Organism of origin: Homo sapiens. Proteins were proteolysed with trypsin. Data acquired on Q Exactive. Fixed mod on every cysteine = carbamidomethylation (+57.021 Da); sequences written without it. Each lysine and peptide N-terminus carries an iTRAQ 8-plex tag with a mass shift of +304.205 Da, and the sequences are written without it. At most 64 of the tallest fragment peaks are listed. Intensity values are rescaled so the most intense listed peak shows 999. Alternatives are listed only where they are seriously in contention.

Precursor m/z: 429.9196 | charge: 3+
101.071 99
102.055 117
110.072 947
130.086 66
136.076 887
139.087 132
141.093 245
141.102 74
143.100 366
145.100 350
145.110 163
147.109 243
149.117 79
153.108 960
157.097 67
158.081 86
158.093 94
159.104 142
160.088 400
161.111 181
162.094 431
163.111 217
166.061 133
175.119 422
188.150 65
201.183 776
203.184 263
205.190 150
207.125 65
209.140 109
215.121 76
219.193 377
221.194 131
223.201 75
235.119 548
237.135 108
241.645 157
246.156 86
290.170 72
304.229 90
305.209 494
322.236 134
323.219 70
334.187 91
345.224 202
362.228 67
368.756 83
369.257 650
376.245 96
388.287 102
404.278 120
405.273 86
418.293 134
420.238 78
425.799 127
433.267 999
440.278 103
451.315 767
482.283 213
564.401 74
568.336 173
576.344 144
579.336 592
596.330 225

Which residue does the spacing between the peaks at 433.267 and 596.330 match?
The step is 163.063; tyrosine (Y) has residue mass 163.063 and matches it.

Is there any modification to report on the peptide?
Negative.

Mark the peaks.
175.119 y1; 246.156 y2; 345.224 y3; 482.283 y4; 241.645 y4^2; 579.336 y5; 290.170 y5^2; 433.267 b1; 596.330 b2; 158.093 y1-NH3; 405.273 a1; 568.336 a2; 334.187 int. PHV; 101.071 Imm-Q; 110.072 Imm-H; 136.076 Imm-Y

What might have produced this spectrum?
1. QYLPHVAR: near certain, 99%